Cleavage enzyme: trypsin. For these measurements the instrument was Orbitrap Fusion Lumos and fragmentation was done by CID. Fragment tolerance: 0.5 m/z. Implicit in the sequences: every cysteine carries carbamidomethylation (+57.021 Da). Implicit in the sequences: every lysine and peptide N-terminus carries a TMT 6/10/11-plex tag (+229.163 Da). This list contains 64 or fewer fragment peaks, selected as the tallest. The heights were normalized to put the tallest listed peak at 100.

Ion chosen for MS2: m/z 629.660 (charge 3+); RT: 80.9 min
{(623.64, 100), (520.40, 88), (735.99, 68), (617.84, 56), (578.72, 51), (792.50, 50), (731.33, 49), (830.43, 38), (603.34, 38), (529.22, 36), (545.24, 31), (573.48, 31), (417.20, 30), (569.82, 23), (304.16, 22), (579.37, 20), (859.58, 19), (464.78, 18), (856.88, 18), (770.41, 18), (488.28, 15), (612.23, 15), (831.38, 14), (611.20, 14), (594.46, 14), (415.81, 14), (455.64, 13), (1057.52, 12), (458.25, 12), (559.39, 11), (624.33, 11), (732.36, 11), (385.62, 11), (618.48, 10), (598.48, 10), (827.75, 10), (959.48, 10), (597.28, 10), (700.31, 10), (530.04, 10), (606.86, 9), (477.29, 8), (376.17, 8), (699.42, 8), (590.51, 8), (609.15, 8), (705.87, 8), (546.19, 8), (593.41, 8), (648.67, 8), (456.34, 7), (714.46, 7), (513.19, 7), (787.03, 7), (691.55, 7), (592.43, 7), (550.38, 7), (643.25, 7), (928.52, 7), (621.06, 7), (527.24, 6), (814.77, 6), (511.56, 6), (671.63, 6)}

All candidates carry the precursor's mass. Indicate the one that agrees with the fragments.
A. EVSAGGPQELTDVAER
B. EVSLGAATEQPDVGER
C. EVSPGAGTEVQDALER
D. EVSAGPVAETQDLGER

(C)
The b and y ion matches total 6 for A, 5 for B, 19 for C and 6 for D.

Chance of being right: 99%
Peaks accounted for:
m/z 304.16: y2
m/z 417.20: y3
m/z 488.28: y4
m/z 603.34: y5
m/z 731.33: y6
m/z 830.43: y7
m/z 415.81: y7^2+
m/z 959.48: y8
m/z 559.39: y10^2+
m/z 458.25: b2
m/z 545.24: b3
m/z 699.42: b5
m/z 770.41: b6
m/z 928.52: b8
m/z 464.78: b8^2+
m/z 1057.52: b9
m/z 529.22: b9^2+
m/z 578.72: b10^2+
m/z 700.31: b12^2+
m/z 735.99: b13^2+
m/z 792.50: b14^2+
m/z 856.88: b15^2+
m/z 550.38: y10-H2O^2+
m/z 527.24: b3-H2O
m/z 624.33: b4-H2O
m/z 520.40: b9-H2O^2+
m/z 569.82: b10-H2O^2+
m/z 691.55: b12-H2O^2+
m/z 546.19: b3 M+1
m/z 732.36: y6 M+1
m/z 831.38: y7 M+1